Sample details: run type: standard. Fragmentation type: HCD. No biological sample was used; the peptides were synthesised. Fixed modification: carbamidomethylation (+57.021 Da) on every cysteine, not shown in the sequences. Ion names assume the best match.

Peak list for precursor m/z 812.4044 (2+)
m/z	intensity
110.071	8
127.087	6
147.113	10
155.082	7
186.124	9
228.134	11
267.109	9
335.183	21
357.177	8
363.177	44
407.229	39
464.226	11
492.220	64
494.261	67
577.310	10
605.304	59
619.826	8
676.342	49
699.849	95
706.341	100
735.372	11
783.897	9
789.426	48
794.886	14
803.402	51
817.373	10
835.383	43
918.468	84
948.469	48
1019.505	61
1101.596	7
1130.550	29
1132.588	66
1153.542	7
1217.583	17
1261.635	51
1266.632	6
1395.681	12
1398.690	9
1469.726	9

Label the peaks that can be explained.
- 147.113: y1
- 407.229: y3
- 494.261: y4
- 706.341: y6
- 835.383: y7
- 948.469: y8
- 1019.505: y9
- 1132.588: y10
- 1261.635: y11
- 1398.690: y12
- 699.849: y12++
- 1469.726: y13
- 735.372: y13++
- 783.897: y14++
- 155.082: b2
- 363.177: b4
- 492.220: b5
- 605.304: b6
- 676.342: b7
- 789.426: b8
- 918.468: b9
- 1130.550: b11
- 1217.583: b12
- 817.373: y7-H2O
- 127.087: a2
- 335.183: a4
- 464.226: a5
- 577.310: a6
- 803.402: parent-H2O++
- 267.109: int. HE
- 110.071: imm. H

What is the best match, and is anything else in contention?
1. GPAHELALEPDSPYK, probability 99%

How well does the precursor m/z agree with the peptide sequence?
Theory gives m/z 812.4043; the error is then +0.1 ppm.

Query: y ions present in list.
y1, y3, y4, y6, y7, y8, y9, y10, y11, y12, y13 and y14.

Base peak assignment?
Ion y6 is the peak at m/z 706.341: the last 6 residues (PDSPYK), charge 1+.

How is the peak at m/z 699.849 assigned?
The ion y12++ gives the peak at m/z 699.849; it corresponds to the last 12 residues (HELALEPDSPYK), charge 2+.